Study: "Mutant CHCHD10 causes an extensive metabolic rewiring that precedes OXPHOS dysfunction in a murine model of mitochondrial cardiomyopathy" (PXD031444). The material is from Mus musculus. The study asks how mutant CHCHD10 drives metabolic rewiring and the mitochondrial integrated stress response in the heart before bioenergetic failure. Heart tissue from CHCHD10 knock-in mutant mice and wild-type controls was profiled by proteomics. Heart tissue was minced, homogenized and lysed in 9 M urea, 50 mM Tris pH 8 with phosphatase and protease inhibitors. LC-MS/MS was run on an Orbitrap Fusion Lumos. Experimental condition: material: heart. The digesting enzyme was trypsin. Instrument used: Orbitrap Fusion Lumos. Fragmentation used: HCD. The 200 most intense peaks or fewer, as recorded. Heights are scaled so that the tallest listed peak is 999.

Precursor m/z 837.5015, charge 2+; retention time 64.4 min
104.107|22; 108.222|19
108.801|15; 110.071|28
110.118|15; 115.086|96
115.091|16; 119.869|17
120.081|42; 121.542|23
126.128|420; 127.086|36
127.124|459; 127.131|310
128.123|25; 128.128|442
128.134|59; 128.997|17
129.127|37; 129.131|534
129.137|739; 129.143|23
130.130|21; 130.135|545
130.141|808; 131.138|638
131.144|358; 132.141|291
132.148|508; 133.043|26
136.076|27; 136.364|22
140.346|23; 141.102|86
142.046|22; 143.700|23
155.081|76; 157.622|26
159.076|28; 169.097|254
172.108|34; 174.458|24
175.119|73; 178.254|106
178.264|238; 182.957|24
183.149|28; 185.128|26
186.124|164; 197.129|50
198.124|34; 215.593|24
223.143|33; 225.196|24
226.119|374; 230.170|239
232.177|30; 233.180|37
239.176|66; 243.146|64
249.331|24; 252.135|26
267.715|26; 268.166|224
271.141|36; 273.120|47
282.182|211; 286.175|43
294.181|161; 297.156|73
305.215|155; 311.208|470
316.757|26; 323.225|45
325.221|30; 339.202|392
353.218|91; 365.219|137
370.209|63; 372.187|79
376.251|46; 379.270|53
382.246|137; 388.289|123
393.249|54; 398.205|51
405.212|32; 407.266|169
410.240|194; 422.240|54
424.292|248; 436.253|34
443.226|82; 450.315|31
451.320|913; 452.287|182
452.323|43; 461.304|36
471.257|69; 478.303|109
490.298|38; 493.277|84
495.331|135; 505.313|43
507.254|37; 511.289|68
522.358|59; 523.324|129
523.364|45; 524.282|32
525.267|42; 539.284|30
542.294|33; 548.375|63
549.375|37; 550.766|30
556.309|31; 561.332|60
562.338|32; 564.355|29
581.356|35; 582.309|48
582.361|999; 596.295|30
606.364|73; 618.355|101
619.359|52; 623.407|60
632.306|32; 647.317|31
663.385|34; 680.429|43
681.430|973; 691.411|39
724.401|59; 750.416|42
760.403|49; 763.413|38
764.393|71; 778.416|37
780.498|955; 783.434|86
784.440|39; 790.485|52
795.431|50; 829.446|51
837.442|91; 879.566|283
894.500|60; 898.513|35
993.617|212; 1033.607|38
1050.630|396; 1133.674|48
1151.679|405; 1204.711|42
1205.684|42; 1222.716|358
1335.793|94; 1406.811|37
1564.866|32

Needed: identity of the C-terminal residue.
Lysine, i.e. K.

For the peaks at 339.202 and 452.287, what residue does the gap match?
With a residue mass of 113.084, leucine or isoleucine (L/I) matches the gap of 113.085.

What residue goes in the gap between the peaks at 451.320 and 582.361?
Difference 131.041, in line with methionine (M) (residue mass 131.040).

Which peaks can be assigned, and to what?
tag reporter at 126.128; internal-GP-CO at 127.086; tag reporter at 127.124; tag reporter at 127.131; tag reporter at 128.123; tag reporter at 128.128; tag reporter at 128.134; tag reporter at 129.127; tag reporter at 129.131; tag reporter at 129.137; tag reporter at 129.143; tag reporter at 130.130; tag reporter at 130.135; tag reporter at 130.141; tag reporter at 131.138; tag reporter at 131.144; tag reporter at 132.141; tag reporter at 132.148; internal-PA-CO at 141.102; internal-GP at 155.081; internal-TG at 159.076; internal-PA at 169.097; internal-AL at 185.128; internal-GPA at 226.119; b3 at 268.166; internal-GNV at 271.141; internal-TGN at 273.120; internal-PAL at 282.182; internal-LAT at 286.175; cleaved tag at 305.215; a4 at 311.208; b4 at 339.202; internal-PALA at 353.218; internal-GNVV at 370.209; internal-TGNV at 372.187; a5 at 424.292; y1 at 451.320; b5 at 452.287; y1 isotope at 452.323; a6 at 495.331; b6-H2O at 505.313; internal-PALATG at 511.289; b6 at 523.324; y2 at 582.361; b7-H2O at 606.364; b8-H2O at 663.385; y3 at 681.430; b9-NH3 at 778.416; y4 at 780.498; b9 at 795.431; y5 at 879.566; b10 at 894.500; y6 at 993.617; y7-NH3 at 1033.607; y7 at 1050.630; y8-H2O at 1133.674; y8 at 1151.679; y9-H2O at 1204.711; y9 at 1222.716; y10 at 1335.793

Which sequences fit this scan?
LGPALATGNVVVMK[TMTpro] 0.99

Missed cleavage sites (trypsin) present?
Count: 0.

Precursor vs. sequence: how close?
The m/z calculates to 837.5008, so the error is +0.8 ppm.

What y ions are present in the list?
y1, y2, y3, y4, y5, y6, y7, y8, y9 and y10.

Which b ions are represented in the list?
b3, b4, b5, b6, b9 and b10.